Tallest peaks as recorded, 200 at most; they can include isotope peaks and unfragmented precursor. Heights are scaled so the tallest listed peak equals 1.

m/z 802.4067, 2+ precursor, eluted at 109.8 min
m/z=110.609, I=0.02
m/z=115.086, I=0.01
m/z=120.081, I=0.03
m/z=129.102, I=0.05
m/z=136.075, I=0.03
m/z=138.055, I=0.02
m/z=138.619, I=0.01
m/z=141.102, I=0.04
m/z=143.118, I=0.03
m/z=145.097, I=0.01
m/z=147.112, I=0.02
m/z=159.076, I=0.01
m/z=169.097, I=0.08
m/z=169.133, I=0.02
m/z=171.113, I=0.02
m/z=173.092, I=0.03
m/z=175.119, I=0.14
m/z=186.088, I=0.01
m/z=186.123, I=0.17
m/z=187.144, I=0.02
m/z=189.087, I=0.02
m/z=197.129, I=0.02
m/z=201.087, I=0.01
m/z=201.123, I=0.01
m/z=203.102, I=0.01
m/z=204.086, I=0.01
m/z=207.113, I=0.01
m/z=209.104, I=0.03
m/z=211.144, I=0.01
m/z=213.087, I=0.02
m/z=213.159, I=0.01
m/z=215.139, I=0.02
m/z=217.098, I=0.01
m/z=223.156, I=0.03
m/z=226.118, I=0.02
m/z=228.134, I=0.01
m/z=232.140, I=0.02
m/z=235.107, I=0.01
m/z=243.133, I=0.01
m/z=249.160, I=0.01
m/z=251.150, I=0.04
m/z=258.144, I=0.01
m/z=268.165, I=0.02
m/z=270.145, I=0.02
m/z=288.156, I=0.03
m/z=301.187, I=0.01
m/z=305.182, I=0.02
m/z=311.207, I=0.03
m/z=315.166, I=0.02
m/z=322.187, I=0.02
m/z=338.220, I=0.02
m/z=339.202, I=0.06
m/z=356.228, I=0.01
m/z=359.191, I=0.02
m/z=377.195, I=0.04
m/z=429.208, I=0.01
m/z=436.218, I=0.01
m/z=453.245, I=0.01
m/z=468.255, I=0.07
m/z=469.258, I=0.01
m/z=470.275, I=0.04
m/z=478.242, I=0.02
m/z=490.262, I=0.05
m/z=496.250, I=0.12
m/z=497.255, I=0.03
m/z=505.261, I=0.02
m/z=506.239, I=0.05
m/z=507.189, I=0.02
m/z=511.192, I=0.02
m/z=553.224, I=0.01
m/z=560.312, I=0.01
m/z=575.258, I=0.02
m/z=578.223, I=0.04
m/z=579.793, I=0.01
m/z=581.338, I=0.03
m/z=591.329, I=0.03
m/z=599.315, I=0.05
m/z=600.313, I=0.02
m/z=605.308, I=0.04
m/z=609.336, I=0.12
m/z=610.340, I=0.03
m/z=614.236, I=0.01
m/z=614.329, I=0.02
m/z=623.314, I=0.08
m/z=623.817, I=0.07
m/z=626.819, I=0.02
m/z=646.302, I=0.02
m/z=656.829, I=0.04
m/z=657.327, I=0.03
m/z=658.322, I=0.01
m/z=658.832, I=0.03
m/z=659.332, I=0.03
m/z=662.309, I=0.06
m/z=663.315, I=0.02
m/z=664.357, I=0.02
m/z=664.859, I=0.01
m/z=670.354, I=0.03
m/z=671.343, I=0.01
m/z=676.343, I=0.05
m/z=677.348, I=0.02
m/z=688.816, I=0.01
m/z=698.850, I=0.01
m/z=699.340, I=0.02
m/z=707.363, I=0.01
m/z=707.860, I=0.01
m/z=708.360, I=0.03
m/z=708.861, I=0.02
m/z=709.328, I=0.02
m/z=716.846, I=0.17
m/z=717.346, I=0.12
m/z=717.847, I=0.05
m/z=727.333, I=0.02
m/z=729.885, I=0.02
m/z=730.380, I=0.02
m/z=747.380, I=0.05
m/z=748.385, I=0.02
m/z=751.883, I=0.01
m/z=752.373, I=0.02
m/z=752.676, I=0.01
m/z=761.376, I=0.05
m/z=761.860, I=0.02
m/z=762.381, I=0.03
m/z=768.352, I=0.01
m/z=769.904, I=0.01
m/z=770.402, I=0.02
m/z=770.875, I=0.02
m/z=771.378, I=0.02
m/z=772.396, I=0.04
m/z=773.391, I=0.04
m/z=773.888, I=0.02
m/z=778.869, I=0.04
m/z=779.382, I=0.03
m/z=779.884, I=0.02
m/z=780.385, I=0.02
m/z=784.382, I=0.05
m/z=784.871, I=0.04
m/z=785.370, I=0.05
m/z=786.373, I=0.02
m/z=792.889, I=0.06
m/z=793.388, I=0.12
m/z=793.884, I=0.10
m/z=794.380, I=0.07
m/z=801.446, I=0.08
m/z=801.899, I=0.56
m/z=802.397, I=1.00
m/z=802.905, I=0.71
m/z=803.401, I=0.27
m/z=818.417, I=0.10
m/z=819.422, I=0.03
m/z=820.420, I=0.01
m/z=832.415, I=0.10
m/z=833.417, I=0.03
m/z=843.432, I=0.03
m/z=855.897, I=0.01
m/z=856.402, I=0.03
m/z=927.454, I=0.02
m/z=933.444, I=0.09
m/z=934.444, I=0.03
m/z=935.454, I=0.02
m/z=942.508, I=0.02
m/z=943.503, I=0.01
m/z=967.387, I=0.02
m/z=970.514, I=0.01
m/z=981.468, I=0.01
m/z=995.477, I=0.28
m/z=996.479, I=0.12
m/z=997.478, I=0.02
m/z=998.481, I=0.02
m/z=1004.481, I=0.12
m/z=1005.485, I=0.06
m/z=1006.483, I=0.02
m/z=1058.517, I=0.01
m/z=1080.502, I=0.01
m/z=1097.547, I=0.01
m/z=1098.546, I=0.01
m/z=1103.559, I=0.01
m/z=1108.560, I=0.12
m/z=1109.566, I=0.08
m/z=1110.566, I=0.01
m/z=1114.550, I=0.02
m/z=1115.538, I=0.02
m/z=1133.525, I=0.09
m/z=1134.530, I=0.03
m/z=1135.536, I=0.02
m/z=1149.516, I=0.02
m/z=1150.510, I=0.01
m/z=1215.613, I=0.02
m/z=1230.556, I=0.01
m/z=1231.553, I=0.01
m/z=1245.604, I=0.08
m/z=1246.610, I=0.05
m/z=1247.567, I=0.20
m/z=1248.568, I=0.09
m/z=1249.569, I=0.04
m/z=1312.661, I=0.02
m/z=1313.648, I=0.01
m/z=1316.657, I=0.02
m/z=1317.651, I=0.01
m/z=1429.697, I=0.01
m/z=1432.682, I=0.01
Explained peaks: 175.12 y1 +R | 490.26 y4 +VTD | 662.31 y6 +GD | 761.38 y7 +V | 832.42 y8 +A | 995.48 y9 +Y | 1108.56 y10 +I | 623.31 y11++ +H | 1316.66 y12 +A | 658.83 y12++ | 708.36 y13++ +V | 751.88 y14++ +S | 189.09 b2 +TS | 288.16 b3 +V | 359.19 b4 +A | 496.25 b5 +H | 609.34 b6 +I | 772.40 b7 +Y | 843.43 b8 +A | 942.51 b9 +V | 1114.55 b11 +GD | 1429.70 b14 +VTD | 270.15 b3-H2O | 478.24 b5-H2O | 591.33 b6-H2O | 468.26 a5 | 581.34 a6 | 228.13 internal AVG | 258.14 internal SVA | 322.19 internal AHI | 136.08 Imm-Y | 469.26 a5 isotope | 497.26 b5 isotope | 610.34 b6 isotope | 623.82 y11++ isotope | 659.33 y12++ isotope | 663.32 y6 isotope | 708.86 y13++ isotope | 762.38 y7 isotope | 833.42 y8 isotope | 943.50 b9 isotope | 996.48 y9 isotope | 997.48 y9 2nd isotope | 998.48 y9 3rd isotope | 1109.57 y10 isotope | 1110.57 y10 2nd isotope | 1317.65 y12 isotope
Putative peptide: TSVAHIYAVGDVTDR (confidence 0.99)
Modifications: none | Theoretical neutral mass: 1602.8002 Da | Precursor error: -0.8 ppm | Matched intensity: 24% | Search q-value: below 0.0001 | Order taken from the database: G10-D11, V12-D14

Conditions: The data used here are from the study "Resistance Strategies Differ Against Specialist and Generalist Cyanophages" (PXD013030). Sample details: organism: Synechococcus; treatment: cyanophage infection. The protease here was trypsin. MS instrument: Q Exactive | fragmentation: HCD.